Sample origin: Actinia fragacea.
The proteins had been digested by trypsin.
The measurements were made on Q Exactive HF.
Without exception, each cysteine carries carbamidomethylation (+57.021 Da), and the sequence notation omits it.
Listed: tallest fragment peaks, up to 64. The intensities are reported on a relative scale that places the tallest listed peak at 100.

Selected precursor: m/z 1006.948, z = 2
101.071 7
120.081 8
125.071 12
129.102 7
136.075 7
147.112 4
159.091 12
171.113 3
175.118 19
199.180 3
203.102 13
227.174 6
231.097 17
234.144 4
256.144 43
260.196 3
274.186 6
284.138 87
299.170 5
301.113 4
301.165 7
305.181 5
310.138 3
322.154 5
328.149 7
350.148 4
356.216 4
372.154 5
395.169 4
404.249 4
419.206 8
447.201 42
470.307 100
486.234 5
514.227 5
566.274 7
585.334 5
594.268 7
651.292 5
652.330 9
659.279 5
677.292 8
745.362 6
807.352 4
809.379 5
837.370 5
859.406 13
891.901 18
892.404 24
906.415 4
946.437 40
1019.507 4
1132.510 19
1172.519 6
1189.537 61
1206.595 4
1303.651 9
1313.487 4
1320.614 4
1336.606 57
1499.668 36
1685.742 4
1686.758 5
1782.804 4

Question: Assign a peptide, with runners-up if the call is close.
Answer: TEPWYFGWSNCDPVVR
Reliability: 99%

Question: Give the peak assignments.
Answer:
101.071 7 ?
120.081 8 F immonium
125.071 12 ?
129.102 7 ?
136.075 7 Y immonium
147.112 4 ?
159.091 12 W immonium
171.113 3 ?
175.118 19 y1
199.180 3 ?
203.102 13 a2
227.174 6 ?
231.097 17 b2
234.144 4 ?
256.144 43 internal PW-CO
260.196 3 ?
274.186 6 y2
284.138 87 internal PW
299.170 5 ?
301.113 4 ?
301.165 7 ?
305.181 5 ?
310.138 3 b3-H2O
322.154 5 internal WY-CO
328.149 7 b3
350.148 4 internal WY
356.216 4 ?
372.154 5 ?
395.169 4 ?
404.249 4 ?
419.206 8 ?
447.201 42 internal PWY
470.307 100 y4
486.234 5 a4
514.227 5 b4
566.274 7 ?
585.334 5 y5
594.268 7 internal PWYF
651.292 5 internal PWYFG
652.330 9 ?
659.279 5 b5-H2O
677.292 8 b5
745.362 6 y6
807.352 4 ?
809.379 5 ?
837.370 5 internal PWYFGW
859.406 13 y7
891.901 18 y14++
892.404 24 y14++ M+1
906.415 4 ?
946.437 40 y8
1019.507 4 ?
1132.510 19 y9
1172.519 6 y10-NH3
1189.537 61 y10
1206.595 4 ?
1303.651 9 ?
1313.487 4 ?
1320.614 4 ?
1336.606 57 y11
1499.668 36 y12
1685.742 4 y13
1686.758 5 y13 M+1
1782.804 4 y14

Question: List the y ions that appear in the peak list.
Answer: y1, y2, y4, y5, y6, y7, y8, y9, y10, y11, y12, y13 and y14.

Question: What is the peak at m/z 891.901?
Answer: The peak at m/z 891.901 comes from y14++, that is, the last 14 residues (PWYFGWSNCDPVVR), charge 2+.